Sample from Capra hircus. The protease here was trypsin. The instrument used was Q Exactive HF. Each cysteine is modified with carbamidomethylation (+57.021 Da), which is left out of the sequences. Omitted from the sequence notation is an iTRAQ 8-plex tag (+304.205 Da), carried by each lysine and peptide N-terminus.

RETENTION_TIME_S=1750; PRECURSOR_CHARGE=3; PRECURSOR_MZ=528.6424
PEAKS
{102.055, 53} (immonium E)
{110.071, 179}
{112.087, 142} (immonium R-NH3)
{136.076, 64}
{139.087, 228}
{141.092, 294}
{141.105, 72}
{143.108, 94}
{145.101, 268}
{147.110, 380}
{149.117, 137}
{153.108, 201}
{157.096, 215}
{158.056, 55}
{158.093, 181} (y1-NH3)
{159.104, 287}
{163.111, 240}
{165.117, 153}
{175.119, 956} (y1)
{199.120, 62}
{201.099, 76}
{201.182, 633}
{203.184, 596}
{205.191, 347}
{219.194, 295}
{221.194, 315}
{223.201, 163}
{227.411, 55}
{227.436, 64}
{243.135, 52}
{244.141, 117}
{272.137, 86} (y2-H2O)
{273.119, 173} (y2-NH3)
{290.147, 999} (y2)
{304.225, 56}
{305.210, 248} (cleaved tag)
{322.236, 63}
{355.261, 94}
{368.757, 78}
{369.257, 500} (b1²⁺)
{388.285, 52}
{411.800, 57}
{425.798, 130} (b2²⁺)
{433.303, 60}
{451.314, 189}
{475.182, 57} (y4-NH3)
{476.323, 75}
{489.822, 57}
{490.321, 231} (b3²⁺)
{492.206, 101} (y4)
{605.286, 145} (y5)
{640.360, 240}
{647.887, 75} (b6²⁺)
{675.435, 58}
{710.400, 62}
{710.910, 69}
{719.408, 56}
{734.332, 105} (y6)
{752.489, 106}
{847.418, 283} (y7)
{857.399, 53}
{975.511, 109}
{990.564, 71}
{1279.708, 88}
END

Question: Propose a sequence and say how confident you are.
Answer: KLELSDDR (0.99)

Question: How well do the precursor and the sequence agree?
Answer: A theoretical m/z of 528.6453 puts the error at -5.4 ppm.

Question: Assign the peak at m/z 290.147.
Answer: m/z 290.147 is due to y2, that is, the last 2 residues (DR), charge 1+.